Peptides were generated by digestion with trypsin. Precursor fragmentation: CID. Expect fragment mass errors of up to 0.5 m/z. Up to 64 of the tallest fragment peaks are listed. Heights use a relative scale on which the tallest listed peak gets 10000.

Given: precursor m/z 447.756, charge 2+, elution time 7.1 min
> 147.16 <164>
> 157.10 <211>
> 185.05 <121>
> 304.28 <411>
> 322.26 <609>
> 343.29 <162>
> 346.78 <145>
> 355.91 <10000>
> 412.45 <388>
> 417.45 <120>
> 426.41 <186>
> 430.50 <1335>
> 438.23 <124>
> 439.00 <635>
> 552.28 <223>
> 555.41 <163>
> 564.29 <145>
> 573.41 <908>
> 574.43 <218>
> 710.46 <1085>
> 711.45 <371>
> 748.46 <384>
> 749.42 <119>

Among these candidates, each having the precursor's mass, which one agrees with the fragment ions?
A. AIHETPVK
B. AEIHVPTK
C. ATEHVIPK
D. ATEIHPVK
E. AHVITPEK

Final answer: A, AIHETPVK.

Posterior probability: 0.99
Annotated peaks:
147.16	y1+
157.10	a2+
304.28	b3-H2O+
322.26	b3+
343.29	y3+
355.91	y6++
412.45	y7++
439.00	precursor-H2O++
552.28	b5+
555.41	y5-H2O+
573.41	y5+
574.43	y5+ iso1
710.46	y6+
711.45	y6+ iso1
748.46	b7+
749.42	b7+ iso1